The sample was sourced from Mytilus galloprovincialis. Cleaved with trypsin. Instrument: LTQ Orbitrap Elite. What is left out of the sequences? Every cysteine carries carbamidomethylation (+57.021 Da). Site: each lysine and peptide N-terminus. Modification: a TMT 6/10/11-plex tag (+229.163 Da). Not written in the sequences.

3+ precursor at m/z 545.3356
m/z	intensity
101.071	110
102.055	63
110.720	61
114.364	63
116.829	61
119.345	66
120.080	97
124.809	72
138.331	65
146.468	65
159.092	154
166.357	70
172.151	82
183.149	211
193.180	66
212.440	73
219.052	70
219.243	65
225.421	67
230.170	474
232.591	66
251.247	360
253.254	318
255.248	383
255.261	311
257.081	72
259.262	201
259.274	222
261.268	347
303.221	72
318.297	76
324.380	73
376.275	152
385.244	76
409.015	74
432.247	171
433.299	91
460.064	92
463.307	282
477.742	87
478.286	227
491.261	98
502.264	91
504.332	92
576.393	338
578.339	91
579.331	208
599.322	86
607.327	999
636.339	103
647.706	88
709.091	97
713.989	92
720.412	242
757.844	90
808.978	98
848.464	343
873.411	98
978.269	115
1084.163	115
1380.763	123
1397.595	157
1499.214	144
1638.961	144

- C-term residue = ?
  Lysine (K).

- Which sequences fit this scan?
  TFELQPLLSK 99%

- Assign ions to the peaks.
  607.327 [b3+]; 230.170 [tag ion]; 848.464 [b5+]; 576.393 [y3+]; 463.307 [y2+]; 720.412 [b4+]; 478.286 [b2+]; 579.331 [a3+]; 376.275 [y1+]; 101.071 [immonium Q]; 120.080 [immonium F]; 303.221 [a1+]; 102.055 [immonium E]

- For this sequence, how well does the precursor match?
  m/z calculated: 545.3358. Resulting error: -0.4 ppm.